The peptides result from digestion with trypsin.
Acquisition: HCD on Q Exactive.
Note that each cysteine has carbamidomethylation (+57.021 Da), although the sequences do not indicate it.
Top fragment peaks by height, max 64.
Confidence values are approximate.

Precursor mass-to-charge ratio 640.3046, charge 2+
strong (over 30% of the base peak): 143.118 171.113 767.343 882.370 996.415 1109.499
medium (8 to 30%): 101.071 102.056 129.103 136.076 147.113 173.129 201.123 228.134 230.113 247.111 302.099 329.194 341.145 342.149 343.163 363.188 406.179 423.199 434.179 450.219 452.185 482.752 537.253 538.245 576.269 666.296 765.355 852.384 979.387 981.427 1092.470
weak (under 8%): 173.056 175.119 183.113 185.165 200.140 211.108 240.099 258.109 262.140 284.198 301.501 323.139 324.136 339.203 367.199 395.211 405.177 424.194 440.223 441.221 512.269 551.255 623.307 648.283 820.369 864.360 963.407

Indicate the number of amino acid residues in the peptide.
The peptide is 12 residues long.

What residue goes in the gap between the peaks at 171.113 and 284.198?
The gap amounts to 113.085; the matching residue is leucine or isoleucine (L/I) at residue mass 113.084.

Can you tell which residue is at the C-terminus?
K = lysine.

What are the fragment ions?
mz,ion
102.056,immonium E
129.103,y1-H2O
143.118,a2
147.113,y1
171.113,b2
200.140,int(LN-CO)
228.134,int(LN)
262.140,y2
284.198,b3
343.163,int(LND)
363.188,y3
450.219,y4
537.253,y5
648.283,y6-H2O
666.296,y6
767.343,y7
864.360,y8-H2O
882.370,y8
979.387,y9-NH3
996.415,y9
1092.470,y10-NH3
1109.499,y10

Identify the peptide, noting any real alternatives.
AVLNDTESSTDK (99%)

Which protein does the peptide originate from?
WD repeat domain 62 (WDR62, A0A8V0ZDR0, Gallus gallus), residues 1541 to 1552.

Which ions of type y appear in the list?
y1, y2, y3, y4, y5, y6, y7, y8, y9 and y10.

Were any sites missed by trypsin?
No missed cleavages.

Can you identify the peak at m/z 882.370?
m/z 882.370 is identified as y8, representing the last 8 residues (DTESSTDK), charge 1+.